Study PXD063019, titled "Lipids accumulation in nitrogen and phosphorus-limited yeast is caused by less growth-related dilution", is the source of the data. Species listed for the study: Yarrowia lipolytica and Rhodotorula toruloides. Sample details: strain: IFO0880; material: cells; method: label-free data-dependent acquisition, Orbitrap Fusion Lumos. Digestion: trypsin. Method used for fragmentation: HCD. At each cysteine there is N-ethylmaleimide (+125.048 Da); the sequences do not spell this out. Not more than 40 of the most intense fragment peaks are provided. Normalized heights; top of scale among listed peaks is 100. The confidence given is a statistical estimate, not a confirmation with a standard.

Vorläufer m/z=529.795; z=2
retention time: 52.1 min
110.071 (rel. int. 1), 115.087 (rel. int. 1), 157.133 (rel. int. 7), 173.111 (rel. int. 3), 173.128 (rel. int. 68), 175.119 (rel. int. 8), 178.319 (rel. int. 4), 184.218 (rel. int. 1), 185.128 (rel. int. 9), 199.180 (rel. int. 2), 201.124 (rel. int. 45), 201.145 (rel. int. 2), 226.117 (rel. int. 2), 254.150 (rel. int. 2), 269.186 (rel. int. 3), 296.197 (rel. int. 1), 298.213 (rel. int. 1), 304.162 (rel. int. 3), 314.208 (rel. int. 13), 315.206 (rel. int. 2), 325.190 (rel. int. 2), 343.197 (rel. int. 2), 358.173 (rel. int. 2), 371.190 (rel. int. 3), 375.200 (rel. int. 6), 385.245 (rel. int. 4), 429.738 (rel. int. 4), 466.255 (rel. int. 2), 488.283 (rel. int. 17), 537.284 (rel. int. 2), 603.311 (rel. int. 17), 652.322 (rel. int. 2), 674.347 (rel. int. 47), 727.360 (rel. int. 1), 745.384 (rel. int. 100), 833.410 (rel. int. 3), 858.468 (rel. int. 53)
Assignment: SLIAADLAER
Probability correct: 99%
Mods: none | Molecular formula: C45H79N13O16 | Monoisotopic mass: 1057.5768 Da | Share of listed intensity explained: 92% | Bond coverage: 8 of 9
Peaks accounted for: internal-IA-CO at 157.133; a(2)+ at 173.128; y(1)+ at 175.119; internal-IA at 185.128; b(2)+ at 201.124; b(3)-H2O+ at 296.197; internal-LIA at 298.213; y(2)+ at 304.162; b(3)+ at 314.208; y(3)-NH3+ at 358.173; internal-IAAD at 371.190; y(3)+ at 375.200; b(4)+ at 385.245; y(8)++ at 429.738; y(4)+ at 488.283; y(5)+ at 603.311; y(6)+ at 674.347; y(7)+ at 745.384; y(8)+ at 858.468